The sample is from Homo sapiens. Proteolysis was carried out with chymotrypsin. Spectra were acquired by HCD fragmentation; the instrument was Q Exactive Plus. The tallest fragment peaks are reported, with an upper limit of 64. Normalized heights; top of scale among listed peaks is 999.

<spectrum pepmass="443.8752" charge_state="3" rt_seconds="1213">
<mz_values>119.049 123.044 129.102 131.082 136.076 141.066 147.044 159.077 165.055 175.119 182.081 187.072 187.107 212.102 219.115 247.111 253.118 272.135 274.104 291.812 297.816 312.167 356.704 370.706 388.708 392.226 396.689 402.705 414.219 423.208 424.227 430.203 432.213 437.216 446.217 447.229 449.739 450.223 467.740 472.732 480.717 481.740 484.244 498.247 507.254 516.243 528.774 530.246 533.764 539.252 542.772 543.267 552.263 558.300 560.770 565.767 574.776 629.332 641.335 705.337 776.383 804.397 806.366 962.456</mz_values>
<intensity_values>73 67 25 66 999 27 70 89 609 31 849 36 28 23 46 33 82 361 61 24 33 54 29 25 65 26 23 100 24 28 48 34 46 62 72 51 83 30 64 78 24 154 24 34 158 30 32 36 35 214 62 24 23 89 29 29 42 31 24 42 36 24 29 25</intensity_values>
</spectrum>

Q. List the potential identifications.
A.
1) RDGTKM(+15.99)VSADAY [99%]

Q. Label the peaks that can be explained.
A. 131.082 = internal GT-28; 136.076 = immonium Y; 141.066 = internal GT-18; 159.077 = internal GT; 182.081 = y1; 187.072 = internal AD; 187.107 = internal VS; 219.115 = internal M(+15.99)V-28; 247.111 = internal M(+15.99)V; 253.118 = y2; 272.135 = b2; 274.104 = internal DGT; 402.705 = b7^2+; 430.203 = b4; 437.216 = b8-18^2+; 446.217 = b8^2+; 472.732 = b9-18^2+; 481.740 = b9^2+; 530.246 = b10-18^2+; 539.252 = b10^2+; 558.300 = b5; 565.767 = b11-18^2+; 574.776 = b11^2+; 641.335 = b6-64; 705.337 = b6; 804.397 = b7

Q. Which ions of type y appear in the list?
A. y1 and y2.

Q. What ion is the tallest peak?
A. m/z 136.076 is labelled immonium Y, which refers to the immonium ion of tyrosine.

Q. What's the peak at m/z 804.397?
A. The ion observed at m/z 804.397 is b7. It represents the first 7 residues (RDGTKMV), charge 1+.